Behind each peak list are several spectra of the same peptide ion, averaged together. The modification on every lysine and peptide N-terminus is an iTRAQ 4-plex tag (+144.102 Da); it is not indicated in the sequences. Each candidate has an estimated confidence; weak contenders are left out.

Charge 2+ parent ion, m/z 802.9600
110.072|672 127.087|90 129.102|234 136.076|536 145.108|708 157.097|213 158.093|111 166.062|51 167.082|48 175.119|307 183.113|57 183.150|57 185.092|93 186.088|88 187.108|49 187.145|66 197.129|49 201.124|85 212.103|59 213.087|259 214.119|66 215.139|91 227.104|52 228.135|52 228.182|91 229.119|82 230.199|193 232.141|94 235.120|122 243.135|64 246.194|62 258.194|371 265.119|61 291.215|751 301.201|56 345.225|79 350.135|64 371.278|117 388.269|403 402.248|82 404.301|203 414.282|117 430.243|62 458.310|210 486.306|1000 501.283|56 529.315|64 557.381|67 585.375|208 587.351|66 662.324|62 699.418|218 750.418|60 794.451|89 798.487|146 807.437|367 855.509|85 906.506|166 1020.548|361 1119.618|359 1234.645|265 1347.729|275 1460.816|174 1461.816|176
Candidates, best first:
* IIDVNVGYELLGR (prob. 99%)
PTMs: only the fixed ones | Theoretical neutral mass: 1603.9055 Da | Explained intensity: 63% | Cleavages seen: 12 of 12
Explained peaks: int(VG-CO) (129.102) | Imm-Y (136.076) | cleaved tag (145.108) | int(VG) (157.097) | y1-NH3+ (158.093) | y1+ (175.119) | int(ID-CO) (201.124) | int(VN) (214.119) | int(EL-CO) (215.139) | int(ID) (229.119) | a1+ (230.199) | y2+ (232.141) | int(EL) (243.135) | b1+ (258.194) | y3+ (345.225) | int(GYE) (350.135) | b2+ (371.278) | y4+ (458.310) | b3+ (486.306) | a4+ (557.381) | b4+ (585.375) | y5+ (587.351) | b5+ (699.418) | y6+ (750.418) | p-NH3++ (794.451) | b6+ (798.487) | y7+ (807.437) | b7+ (855.509) | y8+ (906.506) | y9+ (1020.548) | y10+ (1119.618) | y11+ (1234.645) | y12+ (1347.729)

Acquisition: The sample originates from Plasmodium falciparum. The technique used to fragment the peptides was HCD.